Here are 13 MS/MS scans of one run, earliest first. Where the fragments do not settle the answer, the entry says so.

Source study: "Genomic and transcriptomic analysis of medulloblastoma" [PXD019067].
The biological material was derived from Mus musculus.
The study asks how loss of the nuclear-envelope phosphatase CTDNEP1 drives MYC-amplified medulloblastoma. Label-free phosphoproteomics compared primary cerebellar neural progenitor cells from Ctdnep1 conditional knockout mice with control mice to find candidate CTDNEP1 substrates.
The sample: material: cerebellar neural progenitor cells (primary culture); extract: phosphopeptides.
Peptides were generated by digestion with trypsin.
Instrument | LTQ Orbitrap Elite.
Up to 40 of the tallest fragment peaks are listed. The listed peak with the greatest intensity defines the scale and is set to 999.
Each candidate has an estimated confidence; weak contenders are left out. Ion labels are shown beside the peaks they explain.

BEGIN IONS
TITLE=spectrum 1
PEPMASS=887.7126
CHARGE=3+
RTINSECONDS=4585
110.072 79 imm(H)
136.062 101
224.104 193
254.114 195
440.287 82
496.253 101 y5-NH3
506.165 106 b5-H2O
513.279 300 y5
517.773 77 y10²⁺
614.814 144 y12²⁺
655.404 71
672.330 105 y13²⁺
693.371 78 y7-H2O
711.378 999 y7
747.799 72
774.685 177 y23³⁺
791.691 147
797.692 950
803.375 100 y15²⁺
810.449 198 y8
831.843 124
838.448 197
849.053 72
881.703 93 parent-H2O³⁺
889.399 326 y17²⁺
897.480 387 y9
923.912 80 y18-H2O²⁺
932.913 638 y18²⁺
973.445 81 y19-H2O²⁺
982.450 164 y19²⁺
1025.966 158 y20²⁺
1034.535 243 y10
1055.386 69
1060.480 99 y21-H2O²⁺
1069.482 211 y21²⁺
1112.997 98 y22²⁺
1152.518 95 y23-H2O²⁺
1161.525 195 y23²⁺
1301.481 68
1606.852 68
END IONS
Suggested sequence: ATS(+79.97)PSSSVSGDFDDGHHSVPTPGPSR
Certainty: favoured
Alternative assignments: AT(+79.97)SPSSSVSGDFDDGHHSVPTPGPSR [outside chance]
From protein: Protein polybromo-1 (Pbrm1, Q8BSQ9); Observed mass: 2660.116 Da

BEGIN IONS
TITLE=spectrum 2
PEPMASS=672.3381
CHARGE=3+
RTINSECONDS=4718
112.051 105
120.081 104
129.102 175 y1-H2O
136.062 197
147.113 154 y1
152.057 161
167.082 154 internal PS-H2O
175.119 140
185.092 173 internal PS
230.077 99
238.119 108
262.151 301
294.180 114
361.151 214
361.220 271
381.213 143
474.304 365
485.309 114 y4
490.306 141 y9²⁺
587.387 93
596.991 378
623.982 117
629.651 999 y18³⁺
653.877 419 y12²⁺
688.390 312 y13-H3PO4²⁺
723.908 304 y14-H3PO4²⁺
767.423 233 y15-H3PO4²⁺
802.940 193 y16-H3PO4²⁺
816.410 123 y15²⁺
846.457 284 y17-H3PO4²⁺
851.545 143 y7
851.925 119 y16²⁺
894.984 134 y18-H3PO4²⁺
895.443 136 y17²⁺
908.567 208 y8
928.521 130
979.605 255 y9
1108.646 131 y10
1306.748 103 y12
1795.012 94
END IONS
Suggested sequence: GAPSASAS(+79.97)PTEAGPLRPQIK
Certainty: secure
Intensity explained: 62%; Bond coverage: 11 of 19; From protein: Transcription factor SOX-8 (Sox8, Q04886); Observed mass: 2013.992 Da

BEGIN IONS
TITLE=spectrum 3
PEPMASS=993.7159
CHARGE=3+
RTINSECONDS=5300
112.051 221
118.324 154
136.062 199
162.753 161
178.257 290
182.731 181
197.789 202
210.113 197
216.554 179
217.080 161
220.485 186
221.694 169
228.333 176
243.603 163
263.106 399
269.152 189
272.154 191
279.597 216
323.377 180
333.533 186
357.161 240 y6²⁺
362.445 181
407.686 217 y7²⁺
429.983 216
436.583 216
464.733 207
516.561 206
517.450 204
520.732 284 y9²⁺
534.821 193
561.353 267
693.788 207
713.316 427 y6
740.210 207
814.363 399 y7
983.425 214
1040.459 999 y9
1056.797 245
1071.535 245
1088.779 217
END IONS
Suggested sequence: EHHPEEGFS(+79.97)GS(+79.97)EVEEVPETPC(+57.02)GSHR
Certainty: uncertain
Observed mass: 2978.126 Da

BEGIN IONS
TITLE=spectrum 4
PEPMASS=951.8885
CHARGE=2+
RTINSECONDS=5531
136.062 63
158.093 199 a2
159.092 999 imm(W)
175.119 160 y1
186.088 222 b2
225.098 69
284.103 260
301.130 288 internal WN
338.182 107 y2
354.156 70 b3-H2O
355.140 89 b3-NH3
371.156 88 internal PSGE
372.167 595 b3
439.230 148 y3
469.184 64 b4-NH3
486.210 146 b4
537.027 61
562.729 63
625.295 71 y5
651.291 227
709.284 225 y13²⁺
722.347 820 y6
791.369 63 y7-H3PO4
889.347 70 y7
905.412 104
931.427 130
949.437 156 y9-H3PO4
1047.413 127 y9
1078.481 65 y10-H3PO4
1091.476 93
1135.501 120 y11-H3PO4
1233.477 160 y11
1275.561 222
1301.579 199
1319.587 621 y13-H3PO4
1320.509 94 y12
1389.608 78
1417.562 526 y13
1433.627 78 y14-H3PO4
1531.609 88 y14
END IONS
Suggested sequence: NAWNPSGEGTS(+79.97)PGETYR
Certainty: secure
Intensity explained: 80%; Bond coverage: 12 of 16; From protein: HIRA-interacting protein 3 (Hirip3, Q8BLH7); Observed mass: 1901.762 Da

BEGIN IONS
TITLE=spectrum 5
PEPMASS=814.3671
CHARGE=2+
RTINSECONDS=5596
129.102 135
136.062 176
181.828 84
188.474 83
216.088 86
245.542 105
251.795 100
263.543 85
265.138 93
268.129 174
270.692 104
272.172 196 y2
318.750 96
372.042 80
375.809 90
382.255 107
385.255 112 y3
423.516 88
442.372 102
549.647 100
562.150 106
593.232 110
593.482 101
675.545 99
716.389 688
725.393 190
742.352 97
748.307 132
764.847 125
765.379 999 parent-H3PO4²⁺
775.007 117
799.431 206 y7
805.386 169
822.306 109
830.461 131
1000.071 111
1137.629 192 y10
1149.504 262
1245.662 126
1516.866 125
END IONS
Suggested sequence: S(+79.97)RS(+79.97)PLQPTSEIPR
Certainty: probable
Intensity explained: 27%; Bond coverage: 4 of 12; From protein: E3 ubiquitin-protein ligase RLIM (Rlim, Q9WTV7); Observed mass: 1626.720 Da

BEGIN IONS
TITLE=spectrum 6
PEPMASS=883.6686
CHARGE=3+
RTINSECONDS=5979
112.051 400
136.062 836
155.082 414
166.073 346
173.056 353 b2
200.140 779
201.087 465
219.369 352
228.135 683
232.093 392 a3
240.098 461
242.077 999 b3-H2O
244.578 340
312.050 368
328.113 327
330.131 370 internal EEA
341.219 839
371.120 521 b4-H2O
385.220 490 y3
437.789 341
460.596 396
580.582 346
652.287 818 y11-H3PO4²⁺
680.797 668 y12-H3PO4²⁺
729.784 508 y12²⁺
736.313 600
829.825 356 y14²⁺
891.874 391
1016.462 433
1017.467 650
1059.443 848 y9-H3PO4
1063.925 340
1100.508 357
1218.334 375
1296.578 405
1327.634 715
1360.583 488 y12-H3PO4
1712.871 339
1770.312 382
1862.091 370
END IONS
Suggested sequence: DGSEQTDEEAEGPFS(+79.97)DDEM(+15.99)VTHK
Certainty: favoured
Alternative assignments: DGSEQTDEEAEGPFSDDEM(+15.99)VT(+79.97)HK [outside chance]
From protein: Receptor expression-enhancing protein 3 (Reep3, Q99KK1); Observed mass: 2647.984 Da

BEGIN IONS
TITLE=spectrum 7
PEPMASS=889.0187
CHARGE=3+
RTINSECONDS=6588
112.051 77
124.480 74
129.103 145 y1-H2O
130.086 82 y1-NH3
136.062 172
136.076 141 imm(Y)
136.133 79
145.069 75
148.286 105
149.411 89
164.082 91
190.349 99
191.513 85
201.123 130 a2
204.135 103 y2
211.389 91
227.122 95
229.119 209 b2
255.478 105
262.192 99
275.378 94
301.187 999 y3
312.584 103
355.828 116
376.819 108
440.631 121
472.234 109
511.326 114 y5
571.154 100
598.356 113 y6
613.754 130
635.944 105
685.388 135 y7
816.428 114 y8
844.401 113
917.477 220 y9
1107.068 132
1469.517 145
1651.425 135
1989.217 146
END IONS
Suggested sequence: LDSSEM(+15.99)DHS(+79.97)ENEDYTMSSPLPGK
Certainty: outside chance
Alternative assignments: LDSS(+79.97)EM(+15.99)DHSENEDYTMSSPLPGK [outside chance]; LDS(+79.97)SEM(+15.99)DHSENEDYTMSSPLPGK [outside chance]
From protein: Sister chromatid cohesion protein PDS5 homolog B (Pds5b, Q4VA53); Observed mass: 2664.034 Da

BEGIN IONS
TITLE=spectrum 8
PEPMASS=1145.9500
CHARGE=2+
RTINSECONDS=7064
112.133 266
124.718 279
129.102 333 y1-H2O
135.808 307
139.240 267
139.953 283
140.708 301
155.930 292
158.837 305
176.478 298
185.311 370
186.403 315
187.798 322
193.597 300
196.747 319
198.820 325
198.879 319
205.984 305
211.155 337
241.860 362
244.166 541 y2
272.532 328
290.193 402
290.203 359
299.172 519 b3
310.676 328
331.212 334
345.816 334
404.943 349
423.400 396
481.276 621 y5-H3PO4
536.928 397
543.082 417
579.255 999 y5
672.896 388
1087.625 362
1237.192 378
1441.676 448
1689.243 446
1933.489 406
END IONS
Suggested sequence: VAQVLS(+79.97)C(+57.02)EGEDEDEAPGT(+79.97)PK
Certainty: uncertain
Observed mass: 2289.885 Da

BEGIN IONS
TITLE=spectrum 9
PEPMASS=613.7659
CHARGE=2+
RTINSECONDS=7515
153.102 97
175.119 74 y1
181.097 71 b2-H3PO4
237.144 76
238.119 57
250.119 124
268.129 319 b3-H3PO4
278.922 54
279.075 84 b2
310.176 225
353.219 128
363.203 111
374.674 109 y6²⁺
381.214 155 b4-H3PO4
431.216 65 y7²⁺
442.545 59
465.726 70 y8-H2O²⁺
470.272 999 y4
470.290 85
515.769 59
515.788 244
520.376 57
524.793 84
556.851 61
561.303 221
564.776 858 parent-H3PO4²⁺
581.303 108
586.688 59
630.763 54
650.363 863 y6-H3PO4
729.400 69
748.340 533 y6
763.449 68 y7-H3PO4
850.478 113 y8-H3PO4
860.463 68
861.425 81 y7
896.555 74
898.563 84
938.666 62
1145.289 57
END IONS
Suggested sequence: T(+79.97)PSLPT(+79.97)PPTR
Certainty: secure
Intensity explained: 65%; Bond coverage: 5 of 9; From protein: Microtubule-associated protein tau (Mapt, P10637); Observed mass: 1225.517 Da

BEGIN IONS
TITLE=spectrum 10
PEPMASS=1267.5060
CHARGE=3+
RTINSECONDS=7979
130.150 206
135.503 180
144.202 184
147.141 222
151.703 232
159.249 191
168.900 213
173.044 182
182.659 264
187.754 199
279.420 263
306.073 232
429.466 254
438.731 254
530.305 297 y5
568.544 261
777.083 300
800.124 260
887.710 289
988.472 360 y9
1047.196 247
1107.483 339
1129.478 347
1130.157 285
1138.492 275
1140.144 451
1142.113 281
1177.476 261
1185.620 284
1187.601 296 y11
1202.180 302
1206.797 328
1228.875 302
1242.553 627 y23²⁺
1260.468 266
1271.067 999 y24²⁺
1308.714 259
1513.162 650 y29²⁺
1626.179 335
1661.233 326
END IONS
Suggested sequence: NS(+79.97)T(+79.97)PSEPDSGQGPPAEEEEGEEEAAKEEAEAQGVR
Certainty: outside chance
Alternative assignments: NST(+79.97)PS(+79.97)EPDSGQGPPAEEEEGEEEAAKEEAEAQGVR [outside chance]; NS(+79.97)TPS(+79.97)EPDSGQGPPAEEEEGEEEAAKEEAEAQGVR [outside chance]
Observed mass: 3799.496 Da

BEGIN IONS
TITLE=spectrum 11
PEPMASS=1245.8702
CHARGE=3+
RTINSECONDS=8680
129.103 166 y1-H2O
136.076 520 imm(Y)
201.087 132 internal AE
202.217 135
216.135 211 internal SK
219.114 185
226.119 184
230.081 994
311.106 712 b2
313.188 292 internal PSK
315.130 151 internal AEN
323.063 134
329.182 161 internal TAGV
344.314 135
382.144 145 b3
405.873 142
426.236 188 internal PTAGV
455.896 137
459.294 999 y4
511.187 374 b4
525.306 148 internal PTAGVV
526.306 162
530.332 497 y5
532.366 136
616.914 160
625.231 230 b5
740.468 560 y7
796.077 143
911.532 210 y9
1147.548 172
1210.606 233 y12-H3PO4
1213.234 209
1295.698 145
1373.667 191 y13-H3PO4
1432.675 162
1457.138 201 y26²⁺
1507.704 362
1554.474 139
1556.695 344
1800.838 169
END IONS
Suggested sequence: YM(+15.99)AENPTAGVVQEEEEDNLEYDS(+79.97)DGNPIAPSKK
Certainty: probable
Intensity explained: 59%; Bond coverage: 9 of 32; From protein: ATP-dependent RNA helicase DDX42 (Ddx42, Q810A7); Observed mass: 3734.589 Da

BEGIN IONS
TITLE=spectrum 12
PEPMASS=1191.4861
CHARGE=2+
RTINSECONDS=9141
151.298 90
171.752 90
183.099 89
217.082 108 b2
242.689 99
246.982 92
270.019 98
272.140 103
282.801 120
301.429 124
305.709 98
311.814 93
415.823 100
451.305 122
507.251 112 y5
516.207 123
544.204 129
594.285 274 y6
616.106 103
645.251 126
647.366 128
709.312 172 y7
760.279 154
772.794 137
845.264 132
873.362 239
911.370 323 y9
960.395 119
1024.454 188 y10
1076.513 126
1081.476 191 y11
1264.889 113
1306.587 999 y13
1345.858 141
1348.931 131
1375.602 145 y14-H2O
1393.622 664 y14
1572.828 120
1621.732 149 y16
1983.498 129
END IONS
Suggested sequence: DTTS(+79.97)FEDISPQGISDDSSTGSR
Certainty: uncertain
Alternative assignments: DTT(+79.97)SFEDISPQGISDDSSTGSR [uncertain]
Observed mass: 2380.958 Da

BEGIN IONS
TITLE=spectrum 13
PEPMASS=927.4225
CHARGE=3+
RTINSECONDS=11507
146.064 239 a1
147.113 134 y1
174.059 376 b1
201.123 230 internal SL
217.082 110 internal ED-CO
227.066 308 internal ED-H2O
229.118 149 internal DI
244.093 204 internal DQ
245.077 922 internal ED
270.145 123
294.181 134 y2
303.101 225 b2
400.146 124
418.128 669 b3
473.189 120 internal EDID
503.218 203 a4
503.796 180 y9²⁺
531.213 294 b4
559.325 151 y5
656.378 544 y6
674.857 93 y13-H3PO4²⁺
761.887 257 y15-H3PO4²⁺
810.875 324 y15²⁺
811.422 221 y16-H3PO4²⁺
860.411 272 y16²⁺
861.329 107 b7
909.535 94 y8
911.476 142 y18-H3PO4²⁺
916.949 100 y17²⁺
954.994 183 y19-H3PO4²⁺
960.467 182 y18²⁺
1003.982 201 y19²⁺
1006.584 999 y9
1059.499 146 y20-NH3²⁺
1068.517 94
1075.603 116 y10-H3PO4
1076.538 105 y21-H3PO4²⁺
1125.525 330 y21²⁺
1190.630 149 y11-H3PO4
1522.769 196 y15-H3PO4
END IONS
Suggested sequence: (+42.01)-MEDIDQSSLVSSSADS(+79.97)PPRPPPAFK
Certainty: probable
Intensity explained: 96%; Bond coverage: 15 of 24; From protein: Reticulon-4 (Rtn4, Q99P72); Observed mass: 2779.246 Da